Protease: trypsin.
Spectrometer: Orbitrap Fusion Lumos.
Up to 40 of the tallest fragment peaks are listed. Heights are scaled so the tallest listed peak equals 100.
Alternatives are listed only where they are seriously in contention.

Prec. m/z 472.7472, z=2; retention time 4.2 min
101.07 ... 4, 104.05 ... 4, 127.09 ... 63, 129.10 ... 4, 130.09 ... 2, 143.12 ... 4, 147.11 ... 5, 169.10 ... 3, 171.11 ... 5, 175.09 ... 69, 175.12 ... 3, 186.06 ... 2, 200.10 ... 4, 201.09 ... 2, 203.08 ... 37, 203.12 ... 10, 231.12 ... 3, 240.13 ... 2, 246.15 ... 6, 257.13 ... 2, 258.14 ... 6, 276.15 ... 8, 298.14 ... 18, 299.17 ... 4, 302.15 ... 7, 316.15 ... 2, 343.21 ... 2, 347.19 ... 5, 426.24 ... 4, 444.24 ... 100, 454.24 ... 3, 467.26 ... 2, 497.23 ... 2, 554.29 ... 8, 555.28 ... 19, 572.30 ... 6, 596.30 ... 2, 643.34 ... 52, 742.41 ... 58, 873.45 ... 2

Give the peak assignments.
| m/z | ion |
|---|---|
| 101.07 | imm(Q) |
| 104.05 | imm(M) |
| 129.10 | y1-H2O |
| 130.09 | y1-NH3 |
| 143.12 | internal VA-CO |
| 147.11 | y1 |
| 169.10 | internal PA |
| 171.11 | internal VA |
| 175.09 | a2 |
| 200.10 | internal AQ |
| 201.09 | internal AE |
| 203.08 | b2 |
| 203.12 | internal MV-CO |
| 231.12 | internal MV |
| 258.14 | y2-H2O |
| 276.15 | y2 |
| 298.14 | internal PAE |
| 299.17 | internal VAQ |
| 302.15 | b3 |
| 347.19 | y3 |
| 444.24 | y4 |
| 554.29 | y5-H2O |
| 555.28 | y5-NH3 |
| 572.30 | y5 |
| 643.34 | y6 |
| 742.41 | y7 |
| 873.45 | y8 |

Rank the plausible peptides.
AMVAQPAEK
Conf.: very strong, 99%

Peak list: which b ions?
b2 and b3.